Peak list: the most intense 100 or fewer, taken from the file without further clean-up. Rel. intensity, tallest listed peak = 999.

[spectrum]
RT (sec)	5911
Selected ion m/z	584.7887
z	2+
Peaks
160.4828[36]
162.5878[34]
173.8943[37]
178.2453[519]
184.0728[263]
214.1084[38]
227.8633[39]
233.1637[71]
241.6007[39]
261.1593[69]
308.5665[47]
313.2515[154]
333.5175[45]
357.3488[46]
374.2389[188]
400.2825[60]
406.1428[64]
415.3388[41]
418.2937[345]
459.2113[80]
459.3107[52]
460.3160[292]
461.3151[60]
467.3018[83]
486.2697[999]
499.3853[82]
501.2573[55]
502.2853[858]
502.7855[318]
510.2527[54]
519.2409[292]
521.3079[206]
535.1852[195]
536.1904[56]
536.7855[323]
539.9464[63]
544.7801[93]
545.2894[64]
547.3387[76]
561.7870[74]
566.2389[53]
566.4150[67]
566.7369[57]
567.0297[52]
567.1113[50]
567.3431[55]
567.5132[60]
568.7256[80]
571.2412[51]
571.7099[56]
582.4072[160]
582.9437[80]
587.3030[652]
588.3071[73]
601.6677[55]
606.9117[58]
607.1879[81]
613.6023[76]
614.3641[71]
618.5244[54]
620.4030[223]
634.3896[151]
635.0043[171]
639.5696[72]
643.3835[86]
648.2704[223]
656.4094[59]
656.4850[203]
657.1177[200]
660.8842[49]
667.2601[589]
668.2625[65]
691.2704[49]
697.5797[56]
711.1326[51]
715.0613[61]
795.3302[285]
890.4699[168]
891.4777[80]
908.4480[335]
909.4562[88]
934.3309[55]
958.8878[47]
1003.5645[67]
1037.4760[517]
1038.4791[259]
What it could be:
- (-17.03)-QYMELFNKI [high]
Chemical formula: C55H81N11O15S
Monoisotopic mass: 1167.5634 Da
Bonds covered: 5 of 8
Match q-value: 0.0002
Source protein: Mediator of RNA polymerase II transcription subunit 20 (MED20, Q9H944)
Protein's organism: Homo sapiens
Observed mass: 1167.563 Da
Peaks accounted for: y3 = 374.2389, y4 = 521.3079, y4^2 = 261.1593, y5 = 634.3896, b3 = 406.1428, b4 = 535.1852, b5 = 648.2704, b6 = 795.3302, b8 = 1037.4760, b8^2 = 519.2409, b4 iso1 = 536.1904, b8 iso1 = 1038.4791

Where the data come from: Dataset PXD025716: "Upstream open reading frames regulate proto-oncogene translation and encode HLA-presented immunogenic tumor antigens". Biological source: Homo sapiens. The sample: material: CD34-enriched hematopoietic progenitor cells from mobilized blood; clinical group: benign (no hematological malignancy); extract: HLA class I peptides (W6/32 immunoaffinity); method: nano-LC-MS/MS, Orbitrap Fusion Lumos, CID, positive. Peptides analyzed as is, no protease digest. Fragmentation was carried out by CID.